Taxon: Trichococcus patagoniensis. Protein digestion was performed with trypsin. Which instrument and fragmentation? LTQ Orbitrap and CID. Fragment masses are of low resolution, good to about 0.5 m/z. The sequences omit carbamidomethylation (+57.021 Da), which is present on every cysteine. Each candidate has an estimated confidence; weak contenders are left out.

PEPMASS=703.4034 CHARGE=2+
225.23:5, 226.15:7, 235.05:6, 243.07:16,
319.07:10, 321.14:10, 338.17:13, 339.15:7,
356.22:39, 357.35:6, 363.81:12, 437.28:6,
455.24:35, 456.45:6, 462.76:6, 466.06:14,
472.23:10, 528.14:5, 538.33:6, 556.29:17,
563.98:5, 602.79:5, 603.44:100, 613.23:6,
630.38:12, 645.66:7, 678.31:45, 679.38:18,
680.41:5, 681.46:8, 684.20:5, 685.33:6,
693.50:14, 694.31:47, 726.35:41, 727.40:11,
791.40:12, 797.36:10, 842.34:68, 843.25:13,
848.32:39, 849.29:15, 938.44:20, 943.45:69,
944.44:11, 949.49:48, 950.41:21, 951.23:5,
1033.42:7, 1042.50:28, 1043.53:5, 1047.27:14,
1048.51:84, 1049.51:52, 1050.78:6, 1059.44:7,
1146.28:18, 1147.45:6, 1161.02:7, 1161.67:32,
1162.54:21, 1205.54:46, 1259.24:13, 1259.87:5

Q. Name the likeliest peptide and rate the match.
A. TVYVTPDKELIK, near certain

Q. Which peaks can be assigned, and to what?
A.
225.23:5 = none, 226.15:7 = none, 235.05:6 = none, 243.07:16 = y2-NH3,
319.07:10 = none, 321.14:10 = none, 338.17:13 = none, 339.15:7 = none,
356.22:39 = none, 357.35:6 = none, 363.81:12 = none, 437.28:6 = none,
455.24:35 = none, 456.45:6 = none, 462.76:6 = none, 466.06:14 = none,
472.23:10 = y8^2, 528.14:5 = none, 538.33:6 = none, 556.29:17 = none,
563.98:5 = none, 602.79:5 = none, 603.44:100 = y10^2, 613.23:6 = y5-NH3,
630.38:12 = y5, 645.66:7 = none, 678.31:45 = none, 679.38:18 = none,
680.41:5 = none, 681.46:8 = none, 684.20:5 = none, 685.33:6 = none,
693.50:14 = none, 694.31:47 = precursor-H2O^2, 726.35:41 = none, 727.40:11 = none,
791.40:12 = none, 797.36:10 = none, 842.34:68 = y7, 843.25:13 = y7 isotope,
848.32:39 = none, 849.29:15 = none, 938.44:20 = none, 943.45:69 = y8,
944.44:11 = y8 isotope, 949.49:48 = none, 950.41:21 = none, 951.23:5 = none,
1033.42:7 = b9, 1042.50:28 = y9, 1043.53:5 = y9 isotope, 1047.27:14 = none,
1048.51:84 = none, 1049.51:52 = none, 1050.78:6 = none, 1059.44:7 = none,
1146.28:18 = none, 1147.45:6 = none, 1161.02:7 = none, 1161.67:32 = none,
1162.54:21 = none, 1205.54:46 = y10, 1259.24:13 = none, 1259.87:5 = none

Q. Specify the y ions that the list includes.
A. y5, y7, y8, y9 and y10.

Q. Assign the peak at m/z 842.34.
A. m/z 842.34, ion y7, the last 7 residues (PDKELIK), charge 1+.

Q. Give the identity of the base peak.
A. m/z 603.44 corresponds to y10^2, i.e. the last 10 residues (YVTPDKELIK), charge 2+.

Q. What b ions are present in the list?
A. b9.